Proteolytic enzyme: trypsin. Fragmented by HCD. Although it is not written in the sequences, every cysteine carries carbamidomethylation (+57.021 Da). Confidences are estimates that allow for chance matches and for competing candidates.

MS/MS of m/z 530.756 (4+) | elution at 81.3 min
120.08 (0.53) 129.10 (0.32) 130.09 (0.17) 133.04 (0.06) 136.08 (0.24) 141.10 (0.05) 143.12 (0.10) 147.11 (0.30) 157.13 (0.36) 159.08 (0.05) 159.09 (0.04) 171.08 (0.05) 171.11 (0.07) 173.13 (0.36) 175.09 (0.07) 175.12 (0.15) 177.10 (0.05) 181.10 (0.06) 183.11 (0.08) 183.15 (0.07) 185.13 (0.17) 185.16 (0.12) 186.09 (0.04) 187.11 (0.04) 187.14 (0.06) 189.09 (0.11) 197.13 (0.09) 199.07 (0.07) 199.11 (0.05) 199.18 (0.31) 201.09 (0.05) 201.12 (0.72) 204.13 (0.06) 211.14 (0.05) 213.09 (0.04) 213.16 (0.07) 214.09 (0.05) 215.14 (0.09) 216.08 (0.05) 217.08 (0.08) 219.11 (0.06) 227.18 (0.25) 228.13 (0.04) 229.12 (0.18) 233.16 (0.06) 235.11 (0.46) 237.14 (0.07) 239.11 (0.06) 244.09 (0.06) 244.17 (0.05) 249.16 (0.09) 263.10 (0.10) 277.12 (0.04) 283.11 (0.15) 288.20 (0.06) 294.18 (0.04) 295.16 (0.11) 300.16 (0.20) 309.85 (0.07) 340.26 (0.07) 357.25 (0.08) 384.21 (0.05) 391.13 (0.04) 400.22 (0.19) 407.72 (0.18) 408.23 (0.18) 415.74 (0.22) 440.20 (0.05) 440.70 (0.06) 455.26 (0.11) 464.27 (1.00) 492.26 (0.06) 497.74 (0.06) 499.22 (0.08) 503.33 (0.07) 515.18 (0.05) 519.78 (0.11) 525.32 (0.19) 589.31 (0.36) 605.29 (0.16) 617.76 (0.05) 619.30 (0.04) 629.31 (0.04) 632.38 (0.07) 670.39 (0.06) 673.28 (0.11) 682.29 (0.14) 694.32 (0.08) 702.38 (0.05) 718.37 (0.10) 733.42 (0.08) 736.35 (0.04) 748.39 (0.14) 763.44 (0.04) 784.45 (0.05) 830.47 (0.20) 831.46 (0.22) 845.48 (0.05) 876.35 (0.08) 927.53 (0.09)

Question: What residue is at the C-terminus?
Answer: Lysine, written K.

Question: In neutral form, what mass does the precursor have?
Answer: Applying (m/z − 1.00728) × 4 yields 2118.995 Da.

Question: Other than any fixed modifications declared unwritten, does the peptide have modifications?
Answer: Modifications to report: none.

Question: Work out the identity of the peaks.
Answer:
- imm F, 120.08
- y1-18, 129.10
- y1-17, 130.09
- y1, 147.11
- a2, 235.11
- b2, 263.10
- y8^3+, 309.85
- y7^2+, 415.74
- y8-18^2+, 455.26
- y8^2+, 464.27
- y4, 503.33
- y9-18^2+, 519.78
- y5, 632.38
- y6, 733.42
- y7, 830.47
- b7, 876.35
- y8, 927.53

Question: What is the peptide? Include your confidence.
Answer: DFVHFDDTSEPPTETVRK (99%)

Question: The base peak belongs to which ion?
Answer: That's y8^2+ at m/z 464.27, in other words the last 8 residues (PPTETVRK), charge 2+.

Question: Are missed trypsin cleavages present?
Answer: The peptide has 1, after R17.

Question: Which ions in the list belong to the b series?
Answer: b2 and b7.